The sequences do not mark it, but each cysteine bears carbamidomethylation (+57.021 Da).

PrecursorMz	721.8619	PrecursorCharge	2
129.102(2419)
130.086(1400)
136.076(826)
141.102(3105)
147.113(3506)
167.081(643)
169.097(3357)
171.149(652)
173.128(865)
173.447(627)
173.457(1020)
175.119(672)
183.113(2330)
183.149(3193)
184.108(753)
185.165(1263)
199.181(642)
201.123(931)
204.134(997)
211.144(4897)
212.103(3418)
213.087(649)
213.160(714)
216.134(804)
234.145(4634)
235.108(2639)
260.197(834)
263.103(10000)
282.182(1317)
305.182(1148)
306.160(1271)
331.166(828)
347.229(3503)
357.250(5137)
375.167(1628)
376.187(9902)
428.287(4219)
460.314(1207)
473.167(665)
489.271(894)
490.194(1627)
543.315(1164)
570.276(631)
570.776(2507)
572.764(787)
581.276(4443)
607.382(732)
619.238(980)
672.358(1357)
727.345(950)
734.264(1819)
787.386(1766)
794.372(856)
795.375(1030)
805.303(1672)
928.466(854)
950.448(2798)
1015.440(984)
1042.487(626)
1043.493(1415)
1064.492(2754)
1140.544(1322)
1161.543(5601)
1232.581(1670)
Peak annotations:
147.113,y1
260.197,y2
357.250,y3
428.287,y4
543.315,y5
672.358,y6
787.386,y7
950.448,y8
1064.492,y9
1161.543,y10
581.276,y10²⁺
1232.581,y11
211.144,b2
282.182,b3
1015.440,b9
129.102,y1-H2O
130.086,y1-NH3
572.764,y10-NH3²⁺
183.149,a2
375.167,internal PNY
490.194,internal PNYD
619.238,internal PNYDE
734.264,internal PNYDED
136.076,imm. Y
First choice: IPAPNYDEDAPLK (firm, 99%)
Molecular formula: C65H99N15O22
Monoisotopic mass: 1441.7089 Da
Intensity explained: 44%
Bonds covered: 11 of 12
Species: Fusobacterium nucleatum
Order taken from the database: I1-P2

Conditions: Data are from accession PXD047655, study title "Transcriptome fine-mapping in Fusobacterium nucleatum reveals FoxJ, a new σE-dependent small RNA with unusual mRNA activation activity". The sample analysed here came from Fusobacterium nucleatum subsp. nucleatum ATCC 23726. Experimental condition: strain: ATCC 23726; material: cells; genome: NZ_CP028109.1. Enzyme used for proteolysis: trypsin. How were the spectra acquired? On Orbitrap Fusion, using HCD.